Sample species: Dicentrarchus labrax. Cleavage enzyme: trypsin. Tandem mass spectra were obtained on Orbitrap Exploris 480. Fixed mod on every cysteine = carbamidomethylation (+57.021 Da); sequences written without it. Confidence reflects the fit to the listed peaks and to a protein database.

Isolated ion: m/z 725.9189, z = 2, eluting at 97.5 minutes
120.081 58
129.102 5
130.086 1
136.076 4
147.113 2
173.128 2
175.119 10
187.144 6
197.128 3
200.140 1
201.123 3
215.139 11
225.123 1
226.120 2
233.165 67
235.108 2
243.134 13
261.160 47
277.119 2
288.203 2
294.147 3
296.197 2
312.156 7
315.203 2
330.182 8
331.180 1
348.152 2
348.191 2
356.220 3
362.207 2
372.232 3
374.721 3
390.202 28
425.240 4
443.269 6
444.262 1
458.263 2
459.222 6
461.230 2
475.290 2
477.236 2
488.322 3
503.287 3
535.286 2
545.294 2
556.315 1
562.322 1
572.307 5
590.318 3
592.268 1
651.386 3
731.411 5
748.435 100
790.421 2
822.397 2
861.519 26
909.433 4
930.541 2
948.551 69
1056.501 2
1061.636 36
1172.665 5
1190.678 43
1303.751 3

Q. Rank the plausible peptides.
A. FLELSLPYSIIR
How sure: confident

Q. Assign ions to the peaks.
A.
mz,ion
175.119,y1
288.203,y2
488.322,y4
651.386,y5
748.435,y6
374.721,y6²⁺
861.519,y7
948.551,y8
1061.636,y9
1190.678,y10
1303.751,y11
261.160,b2
390.202,b3
503.287,b4
590.318,b5
731.411,y6-NH3
930.541,y8-H2O
1172.665,y10-H2O
572.307,b5-H2O
233.165,a2
362.207,a3
475.290,a4
562.322,a5
173.128,int(LS-CO)
201.123,int(LS)
215.139,int(LE-CO)
225.123,int(LE-H2O)
243.134,int(LE)
356.220,int(LEL)
120.081,imm(F)
136.076,imm(Y)

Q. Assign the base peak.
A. The peak at m/z 748.435 comes from y6, that is, the last 6 residues (PYSIIR), charge 1+.